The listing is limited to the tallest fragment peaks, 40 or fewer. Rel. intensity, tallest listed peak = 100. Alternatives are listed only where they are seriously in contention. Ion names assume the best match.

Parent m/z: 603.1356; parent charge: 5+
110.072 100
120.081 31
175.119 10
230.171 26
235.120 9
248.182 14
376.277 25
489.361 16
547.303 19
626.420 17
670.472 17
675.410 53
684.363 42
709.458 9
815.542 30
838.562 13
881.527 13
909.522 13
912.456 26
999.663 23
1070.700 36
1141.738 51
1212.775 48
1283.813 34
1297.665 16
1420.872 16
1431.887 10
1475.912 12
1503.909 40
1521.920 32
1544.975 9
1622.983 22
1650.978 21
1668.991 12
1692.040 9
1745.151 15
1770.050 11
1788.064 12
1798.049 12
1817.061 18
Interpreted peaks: y1+ +R (175.119) | y4+ +LQM (547.303) | y5+ +H (684.363) | y7+ +PM (912.456) | b3+ +[+229.1629]-K[+229.1629]LD (815.542) | b5+ +LA (999.663) | b6+ +A (1070.700) | b7+ +A (1141.738) | b8+ +A (1212.775) | b9+ +A (1283.813) | b10+ +H (1420.872) | b11+ +T (1521.920) | b12+ +F (1668.991) | b11-H2O+ (1503.909) | b12-H2O+ (1650.978) | b13-H2O+ (1798.049) | immonium H (110.072) | immonium F (120.081) | whole tag (230.171)
What it could be:
* [+229.1629]-K[+229.1629]LDLAAAAAHTFFVANPMHLQMR (99%)
Modifications: a TMT 6/10/11-plex tag on the N-terminus and a TMT 6/10/11-plex tag on K1
Chemical formula: C131[13C]8H221N35[15N]2O33S2
Precursor mass error: +0.4 ppm
Share of listed intensity explained: 65%
Bonds covered: 13 of 22
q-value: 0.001
Organism: Homo sapiens
Neutral mass: 3010.642 Da

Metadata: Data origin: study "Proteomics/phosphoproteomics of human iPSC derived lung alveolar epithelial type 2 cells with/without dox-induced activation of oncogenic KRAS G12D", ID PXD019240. Sample: Homo sapiens. Sample details: strain: iPSC line with NKX2-1 GFP and SFTPC tdTomato reporters; material: iPSC-derived alveolar epithelial type 2 cells; genotype: doxycycline-inducible KRAS G12D in AAVS1; extract: whole proteome; tmt mix: doxycycline vs vehicle. Peptides were generated by digestion with trypsin. Instrument for these spectra: Q Exactive HF-X. The software merged each recognised isotope cluster into one peak at charge 1.